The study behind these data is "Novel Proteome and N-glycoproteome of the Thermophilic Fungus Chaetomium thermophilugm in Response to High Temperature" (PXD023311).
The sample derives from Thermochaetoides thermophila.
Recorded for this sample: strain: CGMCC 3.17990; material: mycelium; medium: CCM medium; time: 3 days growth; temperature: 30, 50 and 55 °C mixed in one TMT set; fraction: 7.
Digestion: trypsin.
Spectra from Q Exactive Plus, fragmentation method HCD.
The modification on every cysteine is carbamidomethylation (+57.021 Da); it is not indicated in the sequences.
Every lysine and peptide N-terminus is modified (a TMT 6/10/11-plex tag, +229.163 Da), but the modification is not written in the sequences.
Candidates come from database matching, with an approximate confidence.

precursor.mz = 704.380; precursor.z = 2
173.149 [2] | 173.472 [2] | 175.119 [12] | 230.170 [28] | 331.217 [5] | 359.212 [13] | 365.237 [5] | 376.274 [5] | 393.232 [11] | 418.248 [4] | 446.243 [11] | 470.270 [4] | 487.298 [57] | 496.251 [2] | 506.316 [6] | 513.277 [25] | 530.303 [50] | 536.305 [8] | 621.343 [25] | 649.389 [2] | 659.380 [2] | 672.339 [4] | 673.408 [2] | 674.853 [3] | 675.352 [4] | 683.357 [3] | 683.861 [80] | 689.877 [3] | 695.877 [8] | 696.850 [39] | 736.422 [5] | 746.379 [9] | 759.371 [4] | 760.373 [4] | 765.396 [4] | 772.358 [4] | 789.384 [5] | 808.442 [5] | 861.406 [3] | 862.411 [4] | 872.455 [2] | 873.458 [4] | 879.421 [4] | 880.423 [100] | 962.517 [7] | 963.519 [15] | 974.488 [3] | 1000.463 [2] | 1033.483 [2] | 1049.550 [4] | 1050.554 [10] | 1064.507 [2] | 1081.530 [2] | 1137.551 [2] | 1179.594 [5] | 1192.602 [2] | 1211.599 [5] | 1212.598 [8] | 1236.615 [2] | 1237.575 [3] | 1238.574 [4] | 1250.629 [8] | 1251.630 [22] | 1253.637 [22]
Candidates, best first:
* ESPESICK | 90%
Mods: only the fixed ones; Monoisotopic mass: 1406.7481 Da; Matched intensity: 14%; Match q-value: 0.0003; Organism: Chaetomium thermophilum; Order not fixed by the main ion series: P3-E4
Explained peaks: {"tag ion": 230.170, "b1": 359.212, "b2": 446.243, "y2": 536.305, "y6": 962.517, "a1": 331.217, "y4": 736.422, "y1": 376.274, "a2": 418.248, "b4": 672.339, "y7": 1049.550, "b5": 759.371, "b6": 872.455, "y3": 649.389}